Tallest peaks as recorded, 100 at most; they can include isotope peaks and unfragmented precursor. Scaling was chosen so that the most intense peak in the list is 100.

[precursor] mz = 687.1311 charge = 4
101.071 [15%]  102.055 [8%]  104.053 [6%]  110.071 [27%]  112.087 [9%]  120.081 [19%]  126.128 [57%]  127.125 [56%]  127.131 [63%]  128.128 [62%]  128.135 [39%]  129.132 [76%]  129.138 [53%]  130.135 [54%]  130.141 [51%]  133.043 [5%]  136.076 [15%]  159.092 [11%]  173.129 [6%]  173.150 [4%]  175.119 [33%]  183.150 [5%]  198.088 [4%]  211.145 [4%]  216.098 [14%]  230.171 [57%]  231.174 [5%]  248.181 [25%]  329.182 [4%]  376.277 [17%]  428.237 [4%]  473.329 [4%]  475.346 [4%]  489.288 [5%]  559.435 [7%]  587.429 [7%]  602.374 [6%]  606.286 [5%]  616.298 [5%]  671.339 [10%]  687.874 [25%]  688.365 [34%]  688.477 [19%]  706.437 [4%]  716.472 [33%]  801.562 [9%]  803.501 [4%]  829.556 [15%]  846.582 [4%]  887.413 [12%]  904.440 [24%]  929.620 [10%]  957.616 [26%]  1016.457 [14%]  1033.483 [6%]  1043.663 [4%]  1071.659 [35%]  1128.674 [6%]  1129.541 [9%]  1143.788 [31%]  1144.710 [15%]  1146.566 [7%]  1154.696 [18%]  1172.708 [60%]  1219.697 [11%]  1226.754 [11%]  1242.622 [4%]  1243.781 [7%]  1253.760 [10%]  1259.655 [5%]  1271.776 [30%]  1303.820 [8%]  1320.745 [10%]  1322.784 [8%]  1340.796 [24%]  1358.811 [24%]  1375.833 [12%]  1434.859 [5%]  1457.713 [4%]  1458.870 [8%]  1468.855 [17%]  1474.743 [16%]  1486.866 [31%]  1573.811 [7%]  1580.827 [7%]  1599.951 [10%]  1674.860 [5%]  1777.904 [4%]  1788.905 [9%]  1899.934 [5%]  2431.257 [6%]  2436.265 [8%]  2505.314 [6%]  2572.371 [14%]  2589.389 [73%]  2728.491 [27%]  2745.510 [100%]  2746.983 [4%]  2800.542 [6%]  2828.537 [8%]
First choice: [+229.1629]-K[+229.1629]ELQNTVSQLLESEGWNRR
Confidence in the match: 0.99
Modified residues: a TMT 6/10/11-plex tag on the N-terminus and a TMT 6/10/11-plex tag on K1; Formula: C113[13C]8H199N33[15N]2O37; Calculated monoisotopic mass: 2744.4975 Da; Precursor mass error: -0.8 ppm; Bond coverage: 13 of 18; From protein: tRNA methyltransferase 10 homolog C (TRMT10C, Q7L0Y3); Location: 218-236; Measured neutral mass: 2744.495 Da; Order taken from the database: S13-R18
Fragment annotation:
y1 175.119
y7 904.440
y8 1033.483
y9 1146.566
y10 1259.655
y12 1474.743
y13 1573.811
y14 1674.860
y15 1788.905
b1 587.429
b2 716.472
b3 829.556
b4 957.616
b5 1071.659
b6 1172.708
b7 1271.776
b8 1358.811
b9 1486.866
b10 1599.951
y3-NH3 428.237
y5-NH3 671.339
y7-NH3 887.413
y8-NH3 1016.457
y9-NH3 1129.541
y10-NH3 1242.622
y12-NH3 1457.713
y16-NH3 1899.934
b6-H2O 1154.696
b7-H2O 1253.760
b8-H2O 1340.796
b9-H2O 1468.855
a1 559.435
a3 801.562
a4 929.620
a5 1043.663
a6 1144.710
a7 1243.781
a9 1458.870
prec 2745.510
internal NT-H2O 198.088
internal NT 216.098
internal SQL 329.182
imm Q 101.071
imm E 102.055
imm R-NH3 112.087
imm W 159.092
cleaved tag 230.171
reporter 126.128
reporter 127.125
reporter 127.131
reporter 128.128
reporter 128.135
reporter 129.132
reporter 129.138
reporter 130.135
reporter 130.141
cleaved tag iso1 231.174

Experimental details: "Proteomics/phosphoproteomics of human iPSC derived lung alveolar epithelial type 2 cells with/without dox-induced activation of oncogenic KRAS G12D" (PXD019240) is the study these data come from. The analysed material came from Homo sapiens. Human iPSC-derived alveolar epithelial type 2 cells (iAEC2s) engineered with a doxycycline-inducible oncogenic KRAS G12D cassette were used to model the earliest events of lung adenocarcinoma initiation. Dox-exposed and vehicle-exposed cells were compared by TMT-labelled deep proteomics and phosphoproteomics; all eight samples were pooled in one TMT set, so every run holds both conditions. Sample details: strain: iPSC line with NKX2-1 GFP and SFTPC tdTomato reporters; material: iPSC-derived alveolar epithelial type 2 cells; genotype: doxycycline-inducible KRAS G12D in AAVS1; extract: whole proteome; tmt mix: doxycycline vs vehicle. Protein digestion was performed with trypsin. Instrument used: Q Exactive HF-X. The peak lists were processed by MaxQuant, which moves fragments of known charge to their 1+ m/z.